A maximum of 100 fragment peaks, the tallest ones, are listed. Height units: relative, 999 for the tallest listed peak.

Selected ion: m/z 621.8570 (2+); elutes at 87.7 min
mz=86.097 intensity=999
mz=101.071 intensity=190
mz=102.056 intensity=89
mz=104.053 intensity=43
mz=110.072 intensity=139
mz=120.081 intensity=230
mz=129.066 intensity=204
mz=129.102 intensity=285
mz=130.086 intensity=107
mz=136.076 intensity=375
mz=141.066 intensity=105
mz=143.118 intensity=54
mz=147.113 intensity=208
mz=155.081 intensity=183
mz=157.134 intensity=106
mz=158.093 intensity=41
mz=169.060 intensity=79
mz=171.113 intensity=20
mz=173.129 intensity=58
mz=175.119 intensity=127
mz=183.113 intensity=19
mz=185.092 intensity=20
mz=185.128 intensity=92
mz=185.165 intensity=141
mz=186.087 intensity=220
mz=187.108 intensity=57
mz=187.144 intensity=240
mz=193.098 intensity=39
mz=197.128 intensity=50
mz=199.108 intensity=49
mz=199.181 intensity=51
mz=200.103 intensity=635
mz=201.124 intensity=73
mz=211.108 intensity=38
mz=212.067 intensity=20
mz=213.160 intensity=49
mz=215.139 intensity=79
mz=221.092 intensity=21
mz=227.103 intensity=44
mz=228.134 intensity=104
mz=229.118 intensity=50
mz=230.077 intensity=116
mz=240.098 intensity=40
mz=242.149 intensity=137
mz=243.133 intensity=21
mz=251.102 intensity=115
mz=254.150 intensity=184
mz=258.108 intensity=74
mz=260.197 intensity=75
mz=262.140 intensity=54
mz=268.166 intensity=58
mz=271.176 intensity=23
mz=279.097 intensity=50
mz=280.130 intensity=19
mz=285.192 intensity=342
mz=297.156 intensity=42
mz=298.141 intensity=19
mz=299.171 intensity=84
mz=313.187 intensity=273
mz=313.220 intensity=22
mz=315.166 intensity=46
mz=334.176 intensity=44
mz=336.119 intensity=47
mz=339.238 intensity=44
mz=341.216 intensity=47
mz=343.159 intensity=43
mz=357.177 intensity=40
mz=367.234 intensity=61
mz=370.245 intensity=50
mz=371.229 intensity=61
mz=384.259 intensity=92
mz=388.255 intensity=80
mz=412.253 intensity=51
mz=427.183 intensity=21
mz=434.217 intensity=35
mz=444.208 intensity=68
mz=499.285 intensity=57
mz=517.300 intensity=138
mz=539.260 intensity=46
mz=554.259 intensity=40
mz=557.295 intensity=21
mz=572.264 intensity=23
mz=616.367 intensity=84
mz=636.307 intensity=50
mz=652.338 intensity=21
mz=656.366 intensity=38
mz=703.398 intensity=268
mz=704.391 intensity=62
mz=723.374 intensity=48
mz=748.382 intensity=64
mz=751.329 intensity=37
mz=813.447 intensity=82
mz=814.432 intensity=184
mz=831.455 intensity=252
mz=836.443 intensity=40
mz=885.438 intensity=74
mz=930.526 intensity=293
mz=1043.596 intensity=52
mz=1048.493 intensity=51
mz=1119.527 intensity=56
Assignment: AGALVQSVEQLK
Estimated confidence: 0.99
Modifications: none
Molecular formula: C54H95N15O18
Monoisotopic mass: 1241.6980 Da
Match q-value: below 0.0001
Neutral mass: 1241.699 Da
Stretches of unproven order: A1-G2
Interpreted peaks:
mz,ion
86.097,immonium L/I
200.103,b3
285.192,a4
930.526,y8
129.102,y1-H2O
313.187,b4
703.398,y6
831.455,y7
147.113,y1
129.066,b2
101.071,a2
814.432,y7-NH3
185.165,internal LV-CO
517.300,y4
242.149,internal QL
130.086,y1-NH3
157.134,internal AL-CO
228.134,internal VQ
185.128,internal AL
384.259,a5
102.056,immonium E
616.367,y5
813.447,y7-H2O
388.255,y3
260.197,y2
258.108,internal EQ
201.124,internal VE-CO
444.208,internal QSVE
371.229,y3-NH3
187.108,internal SV
499.285,y4-H2O
412.253,b5
370.245,y3-H2O
229.118,internal VE
213.160,internal LV
341.216,internal LVQ
315.166,internal VQS
297.156,internal VQS-H2O
240.098,internal EQ-H2O
357.177,internal VEQ
211.108,internal VE-H2O

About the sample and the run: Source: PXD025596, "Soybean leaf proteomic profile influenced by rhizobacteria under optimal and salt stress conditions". Species: Glycine max. The sample: material: leaf; setting: growth chamber, vermiculite; time: 28 days after planting. The protease used was trypsin. Run on Q Exactive HF.